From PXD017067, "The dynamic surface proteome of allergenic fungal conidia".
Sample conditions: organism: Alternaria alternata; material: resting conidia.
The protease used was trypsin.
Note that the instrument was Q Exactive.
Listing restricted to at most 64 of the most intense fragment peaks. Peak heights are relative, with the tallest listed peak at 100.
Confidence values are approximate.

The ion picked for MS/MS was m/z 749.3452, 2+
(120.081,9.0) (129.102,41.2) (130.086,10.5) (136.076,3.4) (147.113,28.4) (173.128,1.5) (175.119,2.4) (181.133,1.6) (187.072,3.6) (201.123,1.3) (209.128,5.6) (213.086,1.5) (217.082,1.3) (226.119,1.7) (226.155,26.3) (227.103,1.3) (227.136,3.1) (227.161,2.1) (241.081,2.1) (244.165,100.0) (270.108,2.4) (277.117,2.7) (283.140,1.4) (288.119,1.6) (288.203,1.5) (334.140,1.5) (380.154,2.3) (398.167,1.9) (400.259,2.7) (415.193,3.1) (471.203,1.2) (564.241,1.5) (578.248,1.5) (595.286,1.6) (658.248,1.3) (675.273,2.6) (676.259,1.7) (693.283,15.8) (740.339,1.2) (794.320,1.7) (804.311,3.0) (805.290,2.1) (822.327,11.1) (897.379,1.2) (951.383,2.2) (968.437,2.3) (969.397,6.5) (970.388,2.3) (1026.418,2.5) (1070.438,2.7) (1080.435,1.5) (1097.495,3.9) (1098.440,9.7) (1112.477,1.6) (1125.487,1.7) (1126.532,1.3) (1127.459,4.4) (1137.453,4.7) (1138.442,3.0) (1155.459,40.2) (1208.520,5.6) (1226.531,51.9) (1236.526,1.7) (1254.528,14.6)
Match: EERYDEFEGVPK
Confidence: 99%
PTMs: none | Chemical formula: C66H96N16O24 | Intensity explained: 87% | Cleavages seen: 8 of 11 | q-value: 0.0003 | From protein: Allergen (AA0117_g257, A0A177DTM5) | Location: 191-202 | Measured neutral mass: 1496.676 Da
Marked peaks:
120.08	imm F
129.10	y(1)-H2O
130.09	y(1)-NH3
136.08	imm Y
147.11	y(1)
187.07	int(EG)
226.16	y(2)-H2O
227.14	y(2)-NH3
241.08	b(2)-H2O
244.17	y(2)
277.12	int(EF)
334.14	int(FEG)
398.17	b(3)-NH3
400.26	y(4)
415.19	b(3)
564.24	int(ERYD)
675.27	b(5)-H2O
676.26	b(5)-NH3
693.28	b(5)
740.34	prec-H2O(2+)
804.31	b(6)-H2O
822.33	b(6)
951.38	b(7)-H2O
969.40	b(7)
1070.44	a(8)
1080.44	b(8)-H2O
1098.44	b(8)
1127.46	a(9)
1137.45	b(9)-H2O
1138.44	b(9)-NH3
1155.46	b(9)
1226.53	a(10)
1236.53	b(10)-H2O
1254.53	b(10)